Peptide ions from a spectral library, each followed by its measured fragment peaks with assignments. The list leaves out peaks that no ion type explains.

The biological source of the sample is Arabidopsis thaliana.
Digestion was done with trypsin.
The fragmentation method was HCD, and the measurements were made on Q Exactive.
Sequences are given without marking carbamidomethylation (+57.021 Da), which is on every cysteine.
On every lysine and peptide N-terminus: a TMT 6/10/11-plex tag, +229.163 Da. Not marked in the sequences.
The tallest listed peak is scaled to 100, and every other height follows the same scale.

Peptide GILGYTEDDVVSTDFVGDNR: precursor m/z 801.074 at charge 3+
(1193.606 100) b9
(289.166 93) y2
(733.454 68) b5
(1010.467 55) y9
(570.389 54) b4
(707.355 38) y6
(513.367 33) b3
(834.503 30) b6
(1109.539 27) y10
(400.281 25) b2
(136.078 25) Y immonium
(461.217 22) y4
(705.459 21) a5
(822.385 20) y7
(175.121 18) y1
(923.433 17) y8
(231.100 16) TE internal
(560.288 15) y5
(120.082 15) F immonium
(230.173 14) whole tag
(272.139 14) y2-NH3
(1292.673 14) b10
(1078.579 13) b8
(816.494 13) b6-H2O
(461.153 11) TEDD internal
(963.551 10) b7
(346.130 10) TED internal
(213.089 10) TE-H2O internal
(372.286 9) a2
(187.110 9) VS internal
(360.109 8) EDD internal
(304.122 8) STD internal
(342.097 8) EDD-H2O internal
(203.106 7) TE-CO internal
(287.196 6) b1
(404.193 6) y3
(444.193 6) y4-NH3
(286.107 5) STD-H2O internal
(992.455 5) y9-H2O
(1175.596 5) b9-H2O
(158.095 5) y1-NH3
Chance of being right: 0.99

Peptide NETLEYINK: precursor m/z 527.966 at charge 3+
(136.075 100) Y immonium
(490.317 74) y2
(816.425 60) b5
(230.169 50) whole tag
(376.274 31) y1
(687.385 29) b4
(574.299 25) b3
(603.400 20) y3
(473.261 14) b2
(788.438 11) a5
(556.295 10) b3-H2O
(766.460 8) y4
(344.213 8) b1
(979.501 8) b6
(951.494 6) a6
(659.399 5) a4
(669.376 5) b4-H2O
(980.489 5) b6 iso1
(546.303 4) a3
(445.262 4) a2
(472.303 3) y2-H2O
(243.134 3) LE internal
(586.371 3) y3-NH3
Chance of being right: 0.99